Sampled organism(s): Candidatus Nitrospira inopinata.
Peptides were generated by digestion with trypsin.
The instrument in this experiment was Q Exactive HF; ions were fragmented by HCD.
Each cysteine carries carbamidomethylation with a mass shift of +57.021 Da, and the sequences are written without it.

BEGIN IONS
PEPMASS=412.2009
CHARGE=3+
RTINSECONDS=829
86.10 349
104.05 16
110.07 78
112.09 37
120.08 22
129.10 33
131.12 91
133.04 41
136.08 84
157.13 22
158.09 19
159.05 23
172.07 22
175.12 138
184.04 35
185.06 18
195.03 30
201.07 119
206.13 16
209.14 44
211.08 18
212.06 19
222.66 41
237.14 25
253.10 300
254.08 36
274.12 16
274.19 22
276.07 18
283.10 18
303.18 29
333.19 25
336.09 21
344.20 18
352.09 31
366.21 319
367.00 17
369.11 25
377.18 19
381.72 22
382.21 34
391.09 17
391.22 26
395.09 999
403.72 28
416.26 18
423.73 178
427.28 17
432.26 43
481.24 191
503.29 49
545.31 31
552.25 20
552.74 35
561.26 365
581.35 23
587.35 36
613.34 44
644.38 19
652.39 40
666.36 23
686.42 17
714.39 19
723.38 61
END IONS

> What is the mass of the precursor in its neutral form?
1233.581 Da, where the mass equals 3 times (m/z − 1.00728).

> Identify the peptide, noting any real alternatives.
#1 LCDDTGELRR	99%

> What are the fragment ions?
{"175.12": "y1", "222.66": "y3++", "366.21": "y6++", "423.73": "y7++", "481.24": "y8++", "561.26": "y9++", "274.12": "b2", "158.09": "y1-NH3", "427.28": "y3-NH3", "613.34": "y5-NH3", "714.39": "y6-NH3", "552.25": "y9-H2O++", "552.74": "y9-NH3++", "391.09": "int CDD", "86.10": "immonium L/I", "112.09": "immonium R-NH3", "133.04": "immonium C(cam)"}

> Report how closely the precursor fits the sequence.
The m/z should be 412.1997 in theory, so the error is +3.0 ppm.

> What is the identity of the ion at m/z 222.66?
m/z 222.66: y3++, the last 3 residues (LRR), charge 2+.

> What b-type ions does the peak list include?
b2.

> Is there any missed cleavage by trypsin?
Yes: after R9 (1 in all).